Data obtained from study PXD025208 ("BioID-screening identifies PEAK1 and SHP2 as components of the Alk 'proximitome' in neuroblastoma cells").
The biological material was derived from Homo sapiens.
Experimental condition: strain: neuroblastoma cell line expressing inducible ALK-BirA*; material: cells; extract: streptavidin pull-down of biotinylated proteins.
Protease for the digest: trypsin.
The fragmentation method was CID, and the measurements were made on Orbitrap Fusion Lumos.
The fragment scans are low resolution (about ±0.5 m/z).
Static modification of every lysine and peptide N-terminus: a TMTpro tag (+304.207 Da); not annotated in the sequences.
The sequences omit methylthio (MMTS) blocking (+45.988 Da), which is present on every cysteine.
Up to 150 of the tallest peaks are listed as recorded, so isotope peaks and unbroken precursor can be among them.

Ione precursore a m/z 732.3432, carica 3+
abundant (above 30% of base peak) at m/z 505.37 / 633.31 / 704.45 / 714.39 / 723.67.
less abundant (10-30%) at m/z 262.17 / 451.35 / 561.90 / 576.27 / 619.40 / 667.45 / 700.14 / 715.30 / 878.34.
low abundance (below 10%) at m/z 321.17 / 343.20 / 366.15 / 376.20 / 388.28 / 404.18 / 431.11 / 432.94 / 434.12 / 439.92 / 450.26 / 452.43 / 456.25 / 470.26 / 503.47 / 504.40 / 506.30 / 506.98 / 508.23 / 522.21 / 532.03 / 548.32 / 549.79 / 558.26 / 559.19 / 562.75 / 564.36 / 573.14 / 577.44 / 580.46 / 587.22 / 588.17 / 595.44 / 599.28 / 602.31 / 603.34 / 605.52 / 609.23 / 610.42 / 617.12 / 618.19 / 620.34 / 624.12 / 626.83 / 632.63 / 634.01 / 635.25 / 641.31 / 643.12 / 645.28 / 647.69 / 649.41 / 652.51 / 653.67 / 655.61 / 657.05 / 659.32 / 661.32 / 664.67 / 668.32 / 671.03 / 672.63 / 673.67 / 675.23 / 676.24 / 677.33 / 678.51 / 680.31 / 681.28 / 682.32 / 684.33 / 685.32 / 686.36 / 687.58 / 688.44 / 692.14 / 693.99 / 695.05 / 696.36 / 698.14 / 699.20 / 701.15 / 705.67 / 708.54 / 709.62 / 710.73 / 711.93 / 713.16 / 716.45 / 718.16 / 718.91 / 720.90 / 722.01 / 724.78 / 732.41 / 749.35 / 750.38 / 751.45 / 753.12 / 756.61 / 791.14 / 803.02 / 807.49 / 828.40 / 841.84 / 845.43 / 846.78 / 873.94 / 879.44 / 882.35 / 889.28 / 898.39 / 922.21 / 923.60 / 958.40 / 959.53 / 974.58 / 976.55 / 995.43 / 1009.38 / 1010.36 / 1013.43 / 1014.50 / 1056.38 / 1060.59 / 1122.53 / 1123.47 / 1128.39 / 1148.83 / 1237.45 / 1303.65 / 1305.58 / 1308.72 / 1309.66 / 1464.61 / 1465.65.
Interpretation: ADEEEMLDNLPEAGDSR (prob. 99%)
Modified residues: only the fixed ones
Intensity explained: 20%
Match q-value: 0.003
Protein: Ubiquitin-conjugating enzyme E2 T (UBE2T, Q9NPD8)
Location: 157-173
Taxon: Homo sapiens
Order taken from the database: D2-E4, N9-L10, P11-A13, G14-D15, S16-R17
Peak labels:
| m/z | ion |
|---|---|
| 505.37 | y5 or b6^2+ |
| 723.67 | y13^2+ |
| 561.90 | b7^2+ |
| 667.45 | b9-18^2+ |
| 262.17 | y2 |
| 878.34 | b5 |
| 619.40 | b8^2+ |
| 1009.38 | b6 |
| 376.20 | b1 |
| 879.44 | b5 13C |
| 1010.36 | b6 13C |
| 749.35 | b4 |
| 1122.53 | b7 |
| 434.12 | y4 |
| 1237.45 | b8 |
| 602.31 | b3-18 |
| 750.38 | b4 13C |
| 1464.61 | b10 |
| 1123.47 | b7 13C |